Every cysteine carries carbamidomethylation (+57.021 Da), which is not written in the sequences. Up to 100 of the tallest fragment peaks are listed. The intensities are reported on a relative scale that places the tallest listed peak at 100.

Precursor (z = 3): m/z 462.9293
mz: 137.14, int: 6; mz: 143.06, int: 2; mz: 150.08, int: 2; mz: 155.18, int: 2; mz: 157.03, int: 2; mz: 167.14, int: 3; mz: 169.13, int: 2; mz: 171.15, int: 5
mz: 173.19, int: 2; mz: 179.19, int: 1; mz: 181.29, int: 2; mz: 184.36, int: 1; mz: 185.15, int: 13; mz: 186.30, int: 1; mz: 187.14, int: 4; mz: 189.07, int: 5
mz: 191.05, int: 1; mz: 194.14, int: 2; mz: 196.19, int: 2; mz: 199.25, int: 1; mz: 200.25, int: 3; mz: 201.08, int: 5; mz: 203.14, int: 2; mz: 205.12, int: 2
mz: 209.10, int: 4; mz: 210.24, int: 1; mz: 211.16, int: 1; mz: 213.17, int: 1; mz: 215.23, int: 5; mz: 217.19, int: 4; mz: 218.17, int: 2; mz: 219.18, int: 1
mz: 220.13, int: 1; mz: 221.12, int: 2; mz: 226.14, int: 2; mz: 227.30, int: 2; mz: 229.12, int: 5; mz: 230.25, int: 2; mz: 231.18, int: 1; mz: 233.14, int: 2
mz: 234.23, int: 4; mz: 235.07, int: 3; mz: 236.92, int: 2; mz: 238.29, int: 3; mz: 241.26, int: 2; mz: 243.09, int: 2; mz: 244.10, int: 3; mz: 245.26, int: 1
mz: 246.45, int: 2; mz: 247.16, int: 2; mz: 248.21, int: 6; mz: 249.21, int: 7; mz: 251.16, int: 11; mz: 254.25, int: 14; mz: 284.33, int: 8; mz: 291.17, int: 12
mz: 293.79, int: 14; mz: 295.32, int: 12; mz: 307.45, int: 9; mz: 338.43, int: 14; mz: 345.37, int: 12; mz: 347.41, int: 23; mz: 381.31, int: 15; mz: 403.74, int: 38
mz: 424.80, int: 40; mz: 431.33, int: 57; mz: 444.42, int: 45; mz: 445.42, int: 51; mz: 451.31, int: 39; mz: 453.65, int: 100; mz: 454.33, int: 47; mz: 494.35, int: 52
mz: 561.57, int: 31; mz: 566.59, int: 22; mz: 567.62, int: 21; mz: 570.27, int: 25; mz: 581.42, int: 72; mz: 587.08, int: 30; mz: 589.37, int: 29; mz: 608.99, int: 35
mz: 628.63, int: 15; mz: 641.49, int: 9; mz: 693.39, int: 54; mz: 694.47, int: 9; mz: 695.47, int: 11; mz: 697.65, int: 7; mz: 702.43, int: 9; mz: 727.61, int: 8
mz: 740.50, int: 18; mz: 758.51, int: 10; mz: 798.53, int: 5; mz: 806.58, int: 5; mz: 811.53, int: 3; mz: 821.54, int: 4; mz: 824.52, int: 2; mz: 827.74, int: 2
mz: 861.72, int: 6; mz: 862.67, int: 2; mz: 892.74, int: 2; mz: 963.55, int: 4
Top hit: HVNVNEITVR[+10.0083]PV [leaning]
Neutral mass: 1385.766 Da
Ions assigned: 209.10 (a(2)), 215.23 (y(2)), 291.17 (y(5)(2+)), 338.43 (b(6)-H2O(2+)), 347.41 (b(6)(2+)), 381.31 (y(3)), 403.74 (b(7)(2+)), 445.42 (b(8)-H2O(2+)), 454.33 (b(8)(2+)), 581.42 (y(5)), 587.08 (b(10)(2+)), 693.39 (b(6))

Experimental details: Species: Staphylococcus aureus subsp. aureus str. Newman. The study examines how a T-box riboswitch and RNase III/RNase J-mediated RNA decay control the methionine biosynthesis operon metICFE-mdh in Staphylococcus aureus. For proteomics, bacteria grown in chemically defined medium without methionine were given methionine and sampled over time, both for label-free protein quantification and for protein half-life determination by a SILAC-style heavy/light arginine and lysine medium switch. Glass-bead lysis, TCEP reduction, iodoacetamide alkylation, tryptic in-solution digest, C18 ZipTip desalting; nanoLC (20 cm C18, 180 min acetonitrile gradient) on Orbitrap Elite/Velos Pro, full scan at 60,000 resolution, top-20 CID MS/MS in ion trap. Experimental condition: strain: Newman; material: cells; medium: chemically defined medium without methionine; treatment: methionine addition after methionine deprivation; dose: 10 mM methionine. Protease for the digest: trypsin. Expect fragment mass errors of up to 0.5 m/z.